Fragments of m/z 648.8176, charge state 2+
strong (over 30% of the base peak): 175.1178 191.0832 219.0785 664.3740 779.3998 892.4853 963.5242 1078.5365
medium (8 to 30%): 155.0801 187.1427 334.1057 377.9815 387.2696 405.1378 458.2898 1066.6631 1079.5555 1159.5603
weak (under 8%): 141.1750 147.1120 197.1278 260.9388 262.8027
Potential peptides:
  M(ox)ADALDNYVIR - 0.99
Modifications: oxidation on M1
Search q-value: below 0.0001
Protein's organism: Homo sapiens
Neutral mass: 1295.621 Da
Fragment matches: 779.3998 -> y6; 1078.5365 -> y9; 963.5242 -> y8; 219.0785 -> b2; 664.3740 -> y5; 892.4853 -> y7; 175.1178 -> y1; 191.0832 -> a2; 334.1057 -> b3; 155.0801 -> b2-CH4SO; 387.2696 -> y3; 405.1378 -> b4

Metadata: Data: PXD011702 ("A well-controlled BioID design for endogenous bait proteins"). The biological source of the sample is Homo sapiens. Sample details: strain: HCT116; material: cells; treatment: doxorubicin and biotin; dose: doxorubicin 1 µM; biotin 50 µM; time: 24 h; medium: McCoy's 5A with dialyzed FBS; extract: streptavidin enrichment of biotinylated proteins. Protein digestion was performed with trypsin. The mass spectrometer used for acquisition was Q Exactive. Note that fragments of known charge are reported as if singly charged.